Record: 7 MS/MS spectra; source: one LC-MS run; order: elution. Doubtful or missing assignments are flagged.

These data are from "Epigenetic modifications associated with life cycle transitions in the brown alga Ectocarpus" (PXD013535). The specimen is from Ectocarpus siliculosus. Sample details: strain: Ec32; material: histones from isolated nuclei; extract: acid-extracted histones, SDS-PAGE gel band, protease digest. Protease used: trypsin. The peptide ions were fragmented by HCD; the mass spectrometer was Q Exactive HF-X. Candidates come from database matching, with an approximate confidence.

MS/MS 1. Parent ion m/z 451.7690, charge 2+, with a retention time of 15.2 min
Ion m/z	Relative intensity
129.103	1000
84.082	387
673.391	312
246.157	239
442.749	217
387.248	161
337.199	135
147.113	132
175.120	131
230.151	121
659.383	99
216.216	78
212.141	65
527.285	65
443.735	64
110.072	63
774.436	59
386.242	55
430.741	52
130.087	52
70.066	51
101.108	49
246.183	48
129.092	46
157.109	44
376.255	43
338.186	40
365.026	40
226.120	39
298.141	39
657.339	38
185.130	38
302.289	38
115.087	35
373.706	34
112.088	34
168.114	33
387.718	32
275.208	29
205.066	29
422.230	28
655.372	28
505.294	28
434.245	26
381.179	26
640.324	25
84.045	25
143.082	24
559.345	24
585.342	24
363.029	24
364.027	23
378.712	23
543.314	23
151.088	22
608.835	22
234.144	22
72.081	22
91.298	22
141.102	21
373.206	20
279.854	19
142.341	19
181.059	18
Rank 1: KTPAETKK, strong
Modifications: none
Precursor error: +0.2 ppm
Source protein: Uncharacterized protein (Esi_0016_0182, D7FLN9)
Species: Ectocarpus siliculosus
Residues the ladder does not order: P3-A4
Marked peaks: 147.113 y1, 275.208 y2, 376.255 y3, 505.294 y4, 673.391 y6, 337.199 y6²⁺, 774.436 y7, 387.718 y7²⁺, 230.151 b2, 527.285 b5, 378.712 b7²⁺, 129.103 y1-H2O, 130.087 y1-NH3, 655.372 y6-H2O, 212.141 b2-H2O, 101.108 a1, 298.141 internal-PAE, 70.066 Imm-P, 84.045 Imm-E-H2O, 84.082 Imm-K-NH3

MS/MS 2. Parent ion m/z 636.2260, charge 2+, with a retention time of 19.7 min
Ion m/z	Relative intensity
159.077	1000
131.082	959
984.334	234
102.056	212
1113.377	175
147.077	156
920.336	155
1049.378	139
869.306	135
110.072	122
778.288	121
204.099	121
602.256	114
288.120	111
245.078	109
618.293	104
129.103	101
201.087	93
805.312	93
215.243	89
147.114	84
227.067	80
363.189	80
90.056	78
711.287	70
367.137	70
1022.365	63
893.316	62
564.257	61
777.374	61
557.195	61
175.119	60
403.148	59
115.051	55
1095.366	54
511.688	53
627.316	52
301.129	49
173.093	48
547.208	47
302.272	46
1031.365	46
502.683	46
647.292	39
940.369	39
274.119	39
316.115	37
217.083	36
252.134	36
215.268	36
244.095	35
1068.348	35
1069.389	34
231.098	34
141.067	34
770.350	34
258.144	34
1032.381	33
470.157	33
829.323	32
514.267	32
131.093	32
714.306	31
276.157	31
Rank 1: unidentified

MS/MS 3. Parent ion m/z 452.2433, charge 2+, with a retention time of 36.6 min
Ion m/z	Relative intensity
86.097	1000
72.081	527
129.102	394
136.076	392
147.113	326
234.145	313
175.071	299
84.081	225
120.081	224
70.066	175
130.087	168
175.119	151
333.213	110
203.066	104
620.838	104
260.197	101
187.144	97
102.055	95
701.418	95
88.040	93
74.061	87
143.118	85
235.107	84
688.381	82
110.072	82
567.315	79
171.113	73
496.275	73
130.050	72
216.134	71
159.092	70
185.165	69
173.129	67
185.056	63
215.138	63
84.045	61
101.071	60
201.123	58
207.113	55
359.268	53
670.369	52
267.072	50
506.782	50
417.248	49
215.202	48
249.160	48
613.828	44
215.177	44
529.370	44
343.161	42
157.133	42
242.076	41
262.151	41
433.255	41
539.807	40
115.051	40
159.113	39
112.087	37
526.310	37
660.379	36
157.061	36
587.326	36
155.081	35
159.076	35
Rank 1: DSGDAVVLK, moderate
Marked peaks: 147.113 y1, 260.197 y2, 359.268 y3, 529.370 y5, 701.418 y7, 203.066 b2, 129.102 y1-H2O, 130.087 y1-NH3, 185.056 b2-H2O, 242.076 b3-H2O, 88.040 a1, 175.071 a2, 343.161 internal-GDAV, 72.081 Imm-V, 84.081 Imm-K-NH3, 86.097 Imm-L/I
Probably co-isolated: LYRPGTVAYVSK [z=3] - 234.145 y2, 333.213 y3, 433.255 b3, 496.275 y4, 567.315 y5, 587.326 b5, 688.381 b6

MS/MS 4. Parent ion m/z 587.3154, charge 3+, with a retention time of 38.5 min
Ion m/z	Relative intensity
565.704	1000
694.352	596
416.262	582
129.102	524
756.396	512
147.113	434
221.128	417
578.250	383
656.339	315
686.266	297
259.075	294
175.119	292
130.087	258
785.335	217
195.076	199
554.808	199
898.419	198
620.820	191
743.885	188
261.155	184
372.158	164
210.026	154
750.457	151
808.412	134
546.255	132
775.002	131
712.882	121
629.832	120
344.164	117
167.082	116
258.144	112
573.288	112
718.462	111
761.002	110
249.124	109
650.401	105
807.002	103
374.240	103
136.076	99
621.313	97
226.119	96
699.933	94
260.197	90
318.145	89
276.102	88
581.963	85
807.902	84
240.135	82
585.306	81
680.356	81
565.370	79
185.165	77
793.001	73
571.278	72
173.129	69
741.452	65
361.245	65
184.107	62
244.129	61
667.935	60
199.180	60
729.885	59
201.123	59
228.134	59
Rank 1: unassigned

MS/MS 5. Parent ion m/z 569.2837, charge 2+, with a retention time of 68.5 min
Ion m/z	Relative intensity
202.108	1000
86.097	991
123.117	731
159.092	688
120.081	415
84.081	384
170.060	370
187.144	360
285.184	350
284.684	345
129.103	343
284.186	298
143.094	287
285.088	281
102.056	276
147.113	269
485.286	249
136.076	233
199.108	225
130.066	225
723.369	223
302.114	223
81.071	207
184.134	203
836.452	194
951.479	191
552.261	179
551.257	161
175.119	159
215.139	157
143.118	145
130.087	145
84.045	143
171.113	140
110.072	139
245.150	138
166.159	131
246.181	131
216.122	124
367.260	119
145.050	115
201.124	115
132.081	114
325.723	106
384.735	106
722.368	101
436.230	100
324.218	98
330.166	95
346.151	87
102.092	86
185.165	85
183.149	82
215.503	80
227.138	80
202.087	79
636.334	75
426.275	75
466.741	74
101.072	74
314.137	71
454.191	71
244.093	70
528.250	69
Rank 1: none found

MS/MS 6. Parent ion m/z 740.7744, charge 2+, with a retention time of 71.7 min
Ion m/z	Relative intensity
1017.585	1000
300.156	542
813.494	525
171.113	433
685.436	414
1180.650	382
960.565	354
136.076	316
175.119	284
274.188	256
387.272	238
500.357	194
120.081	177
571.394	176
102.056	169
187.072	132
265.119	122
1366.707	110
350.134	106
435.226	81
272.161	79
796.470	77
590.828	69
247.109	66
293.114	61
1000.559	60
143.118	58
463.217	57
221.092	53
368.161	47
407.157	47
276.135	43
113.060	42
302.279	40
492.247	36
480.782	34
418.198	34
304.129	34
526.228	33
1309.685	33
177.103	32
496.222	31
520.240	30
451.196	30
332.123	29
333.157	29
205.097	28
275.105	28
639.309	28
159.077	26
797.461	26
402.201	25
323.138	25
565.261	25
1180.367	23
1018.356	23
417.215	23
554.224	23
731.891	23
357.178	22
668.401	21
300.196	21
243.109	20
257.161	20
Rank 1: no confident match
Some peaks fit a peptide that may have been co-isolated: LGEYGFQNALIVR [z=2] - 171.113 b2, 175.119 y1, 274.188 y2, 300.156 b3, 387.272 y3, 463.217 b4, 500.357 y4, 520.240 b5, 571.394 y5, 685.436 y6, 813.494 y7, 960.565 y8, 1017.585 y9, 1180.650 y10, 1309.685 y11, 1366.707 y12

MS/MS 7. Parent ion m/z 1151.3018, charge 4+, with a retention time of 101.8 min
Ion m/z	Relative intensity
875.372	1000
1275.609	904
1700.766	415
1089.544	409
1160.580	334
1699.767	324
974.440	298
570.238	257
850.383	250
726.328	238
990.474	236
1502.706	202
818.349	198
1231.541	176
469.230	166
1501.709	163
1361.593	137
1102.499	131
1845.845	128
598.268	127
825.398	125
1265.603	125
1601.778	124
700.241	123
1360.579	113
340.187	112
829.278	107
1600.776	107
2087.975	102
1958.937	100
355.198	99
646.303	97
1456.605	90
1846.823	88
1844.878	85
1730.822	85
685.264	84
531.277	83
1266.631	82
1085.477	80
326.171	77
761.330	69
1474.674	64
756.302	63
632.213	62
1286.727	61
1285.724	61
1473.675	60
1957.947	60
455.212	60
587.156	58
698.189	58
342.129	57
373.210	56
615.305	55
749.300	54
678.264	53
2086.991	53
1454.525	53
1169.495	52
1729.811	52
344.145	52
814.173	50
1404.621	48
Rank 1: unknown